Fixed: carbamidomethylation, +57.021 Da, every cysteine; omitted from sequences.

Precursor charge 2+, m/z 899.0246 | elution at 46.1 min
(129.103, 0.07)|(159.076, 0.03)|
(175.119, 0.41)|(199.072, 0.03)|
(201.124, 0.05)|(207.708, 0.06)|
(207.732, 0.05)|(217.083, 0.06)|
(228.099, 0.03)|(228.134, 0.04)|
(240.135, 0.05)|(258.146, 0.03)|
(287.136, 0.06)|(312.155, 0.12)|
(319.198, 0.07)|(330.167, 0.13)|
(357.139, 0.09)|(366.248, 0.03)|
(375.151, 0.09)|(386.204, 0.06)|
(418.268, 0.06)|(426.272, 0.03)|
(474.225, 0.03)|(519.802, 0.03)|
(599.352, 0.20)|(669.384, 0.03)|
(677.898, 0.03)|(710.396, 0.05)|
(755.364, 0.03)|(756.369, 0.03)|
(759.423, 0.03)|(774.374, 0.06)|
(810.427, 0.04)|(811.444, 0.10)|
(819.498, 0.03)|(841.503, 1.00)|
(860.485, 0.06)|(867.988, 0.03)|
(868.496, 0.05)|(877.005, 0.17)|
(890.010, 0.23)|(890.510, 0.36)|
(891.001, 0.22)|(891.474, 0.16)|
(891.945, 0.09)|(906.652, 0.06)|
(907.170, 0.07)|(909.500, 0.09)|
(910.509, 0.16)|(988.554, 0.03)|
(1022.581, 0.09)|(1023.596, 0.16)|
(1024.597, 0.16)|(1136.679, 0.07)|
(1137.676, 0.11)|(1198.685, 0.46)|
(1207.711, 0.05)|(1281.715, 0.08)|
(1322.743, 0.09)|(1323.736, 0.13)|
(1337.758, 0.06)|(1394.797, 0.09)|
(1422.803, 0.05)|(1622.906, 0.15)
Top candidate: DTLLRPLQTVSGIVER, 99%
Modifications: none
Elemental formula: C78H137N23O25
Calculated mass: 1796.0156 Da
Precursor error: +10.6 ppm
Bond coverage: 12 of 15
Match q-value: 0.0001
Neutral mass: 1796.035 Da
Residues the ladder does not order: P6-L7, S11-G12, V14-E15
Peaks accounted for: y15^2+ at 841.503, y11 at 1198.685, y1 at 175.119, p-NH3^2+ at 890.510, p-H2O^2+ at 890.010, b5 at 599.352, b15 at 1622.906, b3 at 330.167, b3-H2O at 312.155, b10 at 1137.676, b13 at 1394.797, b12 at 1281.715, b2 at 217.083, y3-NH3 at 386.204, y8 at 860.485, y2-NH3 at 287.136, y12-NH3 at 1337.758, internal TV at 201.124, internal SGI-H2O at 240.135, internal SGI at 258.146, y7 at 759.423, y12^2+ at 677.898, b2-H2O at 199.072, y12-NH3^2+ at 669.384, b9^2+ at 519.802, y9 at 988.554

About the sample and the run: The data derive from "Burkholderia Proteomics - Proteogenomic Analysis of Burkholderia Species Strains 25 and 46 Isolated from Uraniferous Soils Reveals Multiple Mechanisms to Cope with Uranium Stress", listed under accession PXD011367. Organism(s): Burkholderia sp. H5.7(2011). The sample: strain: SRS-46; genome: SAMN08567954; material: cells; treatment: untreated (no uranium); dose: 0 µM uranium; time: 1 day; medium: 4 M medium with 0.04% yeast extract. The digesting enzyme was trypsin. MS instrument: Q Exactive.